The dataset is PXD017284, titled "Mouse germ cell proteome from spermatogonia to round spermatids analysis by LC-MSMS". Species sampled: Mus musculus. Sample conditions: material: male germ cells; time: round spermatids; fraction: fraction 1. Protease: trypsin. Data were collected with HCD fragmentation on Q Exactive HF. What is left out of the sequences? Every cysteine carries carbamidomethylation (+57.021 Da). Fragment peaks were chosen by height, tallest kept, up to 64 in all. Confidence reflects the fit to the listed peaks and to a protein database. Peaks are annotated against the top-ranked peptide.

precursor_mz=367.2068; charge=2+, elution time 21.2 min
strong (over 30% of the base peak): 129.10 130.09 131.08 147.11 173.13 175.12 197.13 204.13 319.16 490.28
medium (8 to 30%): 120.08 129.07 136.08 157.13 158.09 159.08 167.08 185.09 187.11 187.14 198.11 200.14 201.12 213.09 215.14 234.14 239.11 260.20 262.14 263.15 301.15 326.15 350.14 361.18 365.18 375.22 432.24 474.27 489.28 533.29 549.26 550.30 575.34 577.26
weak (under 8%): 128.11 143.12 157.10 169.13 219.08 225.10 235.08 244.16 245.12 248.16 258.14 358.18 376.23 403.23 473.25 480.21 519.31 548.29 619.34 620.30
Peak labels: 147.11 -> y1; 375.22 -> y3; 575.34 -> y5; 159.08 -> b2; 129.10 -> y1-18; 130.09 -> y1-17; 131.08 -> a2
Peptide matches:
- SASILDK (tentative, 45%)
- TISIDGK (doubtful, 20%)
- another sequence or form (doubtful, 35%)
The evidence is split between these peptides.